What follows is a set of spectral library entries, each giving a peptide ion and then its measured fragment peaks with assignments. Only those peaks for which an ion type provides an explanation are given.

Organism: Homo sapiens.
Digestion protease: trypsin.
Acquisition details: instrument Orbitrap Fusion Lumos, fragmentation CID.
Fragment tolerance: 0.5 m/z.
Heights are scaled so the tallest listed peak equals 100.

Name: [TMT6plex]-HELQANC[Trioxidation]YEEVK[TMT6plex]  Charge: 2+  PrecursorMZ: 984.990
mz[339.27]=5 (a1)
mz[367.23]=14 (b1)
mz[376.29]=84 (y1)
mz[475.34]=45 (y2)
mz[476.27]=7 (y2 iso1)
mz[496.35]=38 (b2)
mz[497.32]=4 (b2 iso1)
mz[604.43]=27 (y3)
mz[609.39]=46 (b3)
mz[610.24]=6 (b3 iso1)
mz[709.48]=4 (a4)
mz[715.46]=10 (y4-H2O)
mz[733.48]=100 (y4)
mz[737.43]=86 (b4)
mz[738.41]=5 (b4 iso1)
mz[808.47]=36 (b5)
mz[896.55]=41 (y5)
mz[897.54]=8 (y5 iso1)
mz[922.53]=40 (b6)
mz[923.53]=4 (b6 iso1)
mz[976.13]=18 (precursor-H2O^2)
mz[1047.48]=29 (y6)
mz[1073.43]=14 (b7)
mz[1161.59]=8 (y7)
mz[1208.57]=9 (a8)
mz[1232.60]=22 (y8)
mz[1233.62]=4 (y8 iso1)
mz[1236.60]=29 (b8)
mz[1237.60]=5 (b8 iso1)
mz[1342.67]=13 (y9-H2O)
mz[1343.65]=14 (y9-NH3)
mz[1360.56]=9 (y9)
mz[1365.60]=28 (b9)
mz[1455.72]=5 (y10-H2O)
mz[1473.72]=25 (y10)
mz[1474.81]=6 (y10 iso1)
mz[1494.61]=35 (b10)
mz[1495.62]=6 (b10 iso1)
mz[1576.75]=8 (b11-NH3)
mz[1593.71]=65 (b11)
mz[1594.61]=9 (b11 iso1)
Assignment confidence: strong

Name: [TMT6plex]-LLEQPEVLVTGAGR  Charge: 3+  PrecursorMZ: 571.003
mz[232.23]=4 (y2)
mz[303.25]=9 (y3)
mz[360.19]=41 (y4)
mz[361.07]=4 (y4 iso1)
mz[456.30]=3 (b2)
mz[461.28]=34 (y5)
mz[470.33]=16 (b6^2)
mz[499.69]=14 (y10^2)
mz[519.90]=40 (b7^2)
mz[542.32]=3 (y6-H2O)
mz[560.34]=31 (y6)
mz[576.38]=17 (b8^2)
mz[585.30]=3 (b3)
mz[626.04]=70 (b9^2)
mz[673.38]=14 (y7)
mz[674.35]=3 (y7 iso1)
mz[676.47]=100 (b10^2)
mz[695.98]=24 (b11-H2O^2)
mz[705.02]=4 (b11^2)
mz[713.47]=22 (b4)
mz[740.53]=19 (b12^2)
mz[769.18]=8 (b13^2)
mz[772.39]=10 (y8)
mz[998.59]=3 (y10)
mz[1038.64]=11 (b7)
Assignment confidence: very strong

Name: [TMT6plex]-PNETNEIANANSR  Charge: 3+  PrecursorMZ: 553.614
mz[316.75]=4 (y6^2)
mz[376.24]=17 (y3)
mz[447.30]=10 (y4)
mz[458.00]=43 (b6^2)
mz[505.51]=14 (b7-H2O^2)
mz[514.48]=100 (b7^2)
mz[536.27]=8 (y10-H2O^2)
mz[545.18]=77 (y10^2)
mz[561.33]=23 (y5)
mz[562.19]=8 (y5 iso1)
mz[570.34]=4 (b3)
mz[632.30]=46 (y6)
mz[642.56]=28 (b10^2)
mz[745.38]=8 (y7)
mz[746.41]=4 (y7 iso1)
mz[785.46]=3 (b5)
mz[914.46]=27 (b6)
mz[915.44]=17 (b6 iso1)
Assignment confidence: very strong

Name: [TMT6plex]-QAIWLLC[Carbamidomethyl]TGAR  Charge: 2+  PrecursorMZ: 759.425
mz[330.21]=14 (a1)
mz[358.24]=35 (b1)
mz[401.23]=10 (a2)
mz[429.26]=41 (b2)
mz[514.47]=8 (a3)
mz[542.28]=59 (b3)
mz[547.14]=15 (y5-NH3)
mz[564.27]=9 (y5)
mz[660.34]=7 (y6-NH3)
mz[677.31]=23 (y6)
mz[728.44]=30 (b4)
mz[750.31]=23 (precursor-H2O^2)
mz[773.48]=8 (y7-NH3)
mz[790.47]=20 (y7)
mz[841.55]=56 (b5)
mz[954.62]=41 (b6)
mz[976.56]=100 (y8)
mz[977.46]=12 (y8 iso1)
mz[1089.59]=52 (y9)
mz[1090.58]=6 (y9 iso1)
mz[1114.61]=17 (b7)
mz[1160.61]=73 (y10)
mz[1161.52]=8 (y10 iso1)
mz[1215.59]=9 (b8)
mz[1343.71]=10 (b10)
Assignment confidence: very strong